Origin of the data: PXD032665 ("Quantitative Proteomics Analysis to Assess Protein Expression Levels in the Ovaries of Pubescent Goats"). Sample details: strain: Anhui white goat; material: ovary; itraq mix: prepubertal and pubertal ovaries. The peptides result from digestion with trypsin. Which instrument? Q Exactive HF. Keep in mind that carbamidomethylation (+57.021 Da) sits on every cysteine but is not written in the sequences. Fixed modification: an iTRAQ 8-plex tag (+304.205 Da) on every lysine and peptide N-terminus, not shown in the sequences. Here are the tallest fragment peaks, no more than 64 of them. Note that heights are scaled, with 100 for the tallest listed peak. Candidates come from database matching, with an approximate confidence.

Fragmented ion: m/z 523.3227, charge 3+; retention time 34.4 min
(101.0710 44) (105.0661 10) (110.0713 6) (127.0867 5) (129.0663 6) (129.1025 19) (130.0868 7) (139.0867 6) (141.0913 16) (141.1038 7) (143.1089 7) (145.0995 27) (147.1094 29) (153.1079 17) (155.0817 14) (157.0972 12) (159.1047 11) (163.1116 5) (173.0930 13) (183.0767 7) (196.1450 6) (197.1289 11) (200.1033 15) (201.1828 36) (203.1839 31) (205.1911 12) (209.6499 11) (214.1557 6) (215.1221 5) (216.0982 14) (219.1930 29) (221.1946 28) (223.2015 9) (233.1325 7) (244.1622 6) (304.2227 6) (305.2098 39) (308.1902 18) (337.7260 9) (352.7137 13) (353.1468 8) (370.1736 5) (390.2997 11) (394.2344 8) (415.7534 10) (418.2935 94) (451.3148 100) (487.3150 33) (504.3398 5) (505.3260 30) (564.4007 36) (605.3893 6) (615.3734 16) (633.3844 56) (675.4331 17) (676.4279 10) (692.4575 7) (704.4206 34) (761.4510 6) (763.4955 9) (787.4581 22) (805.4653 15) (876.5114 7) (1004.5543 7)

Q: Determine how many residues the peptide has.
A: 9 residues in total.

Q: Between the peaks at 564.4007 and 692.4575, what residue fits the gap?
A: With a residue mass of 128.0586, glutamine (Q) matches the gap of 128.0568.

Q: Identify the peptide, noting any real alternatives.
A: ISQATAQIK
Estimated confidence: almost certain, 99%

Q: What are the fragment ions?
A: 101.07 [Q immonium], 155.08 [AT-H2O internal], 173.09 [AT internal], 200.10 [QA internal], 216.10 [SQ internal], 305.21 [whole tag], 390.30 [a(1)], 418.29 [b(1)], 451.31 [y(1)], 487.32 [b(2)-H2O], 505.33 [b(2)], 564.40 [y(2)], 605.39 [a(3)], 615.37 [b(3)-H2O], 633.38 [b(3)], 675.43 [y(3)-NH3], 676.43 [a(4)], 692.46 [y(3)], 704.42 [b(4)], 763.50 [y(4)], 787.46 [b(5)-H2O], 805.47 [b(5)], 876.51 [b(6)], 1004.55 [b(7)]

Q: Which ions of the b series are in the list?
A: b1, b2, b3, b4, b5, b6 and b7.

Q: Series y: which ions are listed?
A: y1, y2, y3 and y4.

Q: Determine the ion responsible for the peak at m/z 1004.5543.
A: You are looking at b(7) at m/z 1004.5543, which corresponds to the first 7 residues (ISQATAQ), charge 1+.

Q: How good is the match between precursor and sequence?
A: Theoretical m/z = 523.3258, thus error = -5.9 ppm.